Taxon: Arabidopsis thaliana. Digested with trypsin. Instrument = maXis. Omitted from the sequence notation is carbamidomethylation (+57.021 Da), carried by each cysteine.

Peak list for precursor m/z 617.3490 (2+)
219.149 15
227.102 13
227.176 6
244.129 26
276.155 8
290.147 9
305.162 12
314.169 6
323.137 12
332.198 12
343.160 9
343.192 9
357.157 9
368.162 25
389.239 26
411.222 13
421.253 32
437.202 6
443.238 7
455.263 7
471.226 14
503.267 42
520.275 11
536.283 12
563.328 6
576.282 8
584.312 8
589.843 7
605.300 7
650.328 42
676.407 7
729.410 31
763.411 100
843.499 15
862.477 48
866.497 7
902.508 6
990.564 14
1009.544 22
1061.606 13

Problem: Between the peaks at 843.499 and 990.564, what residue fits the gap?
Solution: The two peaks differ by 147.065; this matches phenylalanine (F), residue mass 147.068.

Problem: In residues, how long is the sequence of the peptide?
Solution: Residues: 11.

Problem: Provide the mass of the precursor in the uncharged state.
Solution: 1232.683 Da. Working: subtract the proton mass 1.00728 from the m/z, then multiply by 2.

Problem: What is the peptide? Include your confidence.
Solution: TAAFLIPMLEK - 99%

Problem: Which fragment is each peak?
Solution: 244.129 b3 | 276.155 y2 | 389.239 y3 | 520.275 y4 | 843.499 y7 | 990.564 y8 | 1061.606 y9

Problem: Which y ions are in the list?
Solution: y2, y3, y4, y7, y8 and y9.